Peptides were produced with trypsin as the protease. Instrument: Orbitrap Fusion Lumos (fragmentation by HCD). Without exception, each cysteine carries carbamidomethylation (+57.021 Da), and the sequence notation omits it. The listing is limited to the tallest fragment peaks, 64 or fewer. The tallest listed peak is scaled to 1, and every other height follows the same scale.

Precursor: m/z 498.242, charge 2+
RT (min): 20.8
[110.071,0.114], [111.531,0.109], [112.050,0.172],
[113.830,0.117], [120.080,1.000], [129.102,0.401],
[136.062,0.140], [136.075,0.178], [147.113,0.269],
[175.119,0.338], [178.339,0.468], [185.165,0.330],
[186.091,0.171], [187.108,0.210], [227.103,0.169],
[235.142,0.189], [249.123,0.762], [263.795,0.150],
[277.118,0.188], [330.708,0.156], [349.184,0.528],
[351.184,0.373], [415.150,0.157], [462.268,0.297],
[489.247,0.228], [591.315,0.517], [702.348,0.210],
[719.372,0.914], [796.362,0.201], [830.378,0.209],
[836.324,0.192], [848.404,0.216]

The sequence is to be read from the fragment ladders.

The precursor ion (m/z 498.242, charge 2+) has a neutral mass of 994.469 Da.

Start at 19.018 (water plus a proton) and follow the y series from the C-terminus:
y1 175.119: +156.101 = R
y3 349.184: +174.065 = tentatively S + S
y4 462.268: +113.084 = L/I
y5 591.315: +129.047 = E
y6 719.372: +128.057 = Q
y7 848.404: +129.032 = E
Remaining mass between the last y ion and MH+: 147.07 = F

What the steps support is FEQEL{174.065}R; they leave the rest open. L stands for leucine or isoleucine, which have the same mass.

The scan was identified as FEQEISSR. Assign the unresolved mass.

174.065 = SS (calculated 174.064)
Its calculated mass is 994.472 Da, and the precursor gives 994.469.

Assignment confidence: 99%
Ions assigned: 120.080 [F immonium]; 719.372 [y6+]; 249.123 [a2+]; 349.184 [y3+]; 591.315 [y5+]; 351.184 [y6-H2O++]; 175.119 [y1+]; 462.268 [y4+]; 489.247 [precursor-H2O++]; 848.404 [y7+]; 702.348 [y6-NH3+]; 277.118 [b2+]